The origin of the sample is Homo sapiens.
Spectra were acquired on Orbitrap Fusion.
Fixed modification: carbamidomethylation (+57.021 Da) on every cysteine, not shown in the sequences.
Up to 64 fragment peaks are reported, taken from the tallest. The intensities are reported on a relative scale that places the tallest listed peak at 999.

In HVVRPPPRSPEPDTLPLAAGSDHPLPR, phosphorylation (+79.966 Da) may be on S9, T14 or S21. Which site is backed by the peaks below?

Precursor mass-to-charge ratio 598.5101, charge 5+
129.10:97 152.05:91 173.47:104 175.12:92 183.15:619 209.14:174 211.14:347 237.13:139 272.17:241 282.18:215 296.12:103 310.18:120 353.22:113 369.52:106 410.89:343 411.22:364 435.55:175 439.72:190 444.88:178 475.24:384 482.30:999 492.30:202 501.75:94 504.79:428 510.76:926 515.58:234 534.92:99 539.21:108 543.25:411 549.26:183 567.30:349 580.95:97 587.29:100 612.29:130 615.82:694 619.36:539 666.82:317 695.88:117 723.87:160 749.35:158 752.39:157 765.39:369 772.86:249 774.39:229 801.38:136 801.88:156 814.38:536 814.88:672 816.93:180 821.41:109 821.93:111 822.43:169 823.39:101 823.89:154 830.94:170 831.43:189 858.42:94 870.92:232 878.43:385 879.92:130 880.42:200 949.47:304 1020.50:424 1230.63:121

site: S9 | peptide: HVVRPPPRS(ph)PEPDTLPLAAGSDHPLPR. The site that agrees with b13³⁺ at 515.58, b11²⁺ at 666.82 and b13²⁺ at 772.86 is S9 and not T14. y10²⁺ at 510.76, y12²⁺ at 615.82 and y10 at 1020.50: consistent with S9, not with S21.

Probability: 99%
Fragment assignments: 175.12 -> y1 | 183.15 -> internal LP-CO | 209.14 -> a2 | 211.14 -> internal LP | 237.13 -> b2 | 272.17 -> y2 | 282.18 -> internal PLA | 310.18 -> y5²⁺ | 353.22 -> internal PLAA | 369.52 -> b9³⁺ | 410.89 -> y12³⁺ | 411.22 -> y12³⁺+i | 439.72 -> y8²⁺ | 444.88 -> b11³⁺ | 475.24 -> y9²⁺ | 482.30 -> y4 | 492.30 -> b4 | 501.75 -> y10-H2O²⁺ | 504.79 -> b9-H3PO4²⁺ | 510.76 -> y10²⁺ | 515.58 -> b13³⁺ | 549.26 -> b14³⁺ | 567.30 -> y11²⁺ | 615.82 -> y12²⁺ | 619.36 -> y5 | 666.82 -> b11²⁺ | 723.87 -> b13-H3PO4²⁺ | 772.86 -> b13²⁺ | 774.39 -> b14-H3PO4²⁺ | 814.38 -> b14-H2O²⁺ | 814.88 -> b14-NH3²⁺ | 821.41 -> y7 | 823.39 -> b14²⁺ | 823.89 -> b14²⁺+i | 830.94 -> b15-H3PO4²⁺ | 831.43 -> b15-H3PO4²⁺+i | 870.92 -> b15-H2O²⁺ | 878.43 -> y8 | 879.92 -> b15²⁺ | 880.42 -> b15²⁺+i | 949.47 -> y9 | 1020.50 -> y10 | 1230.63 -> y12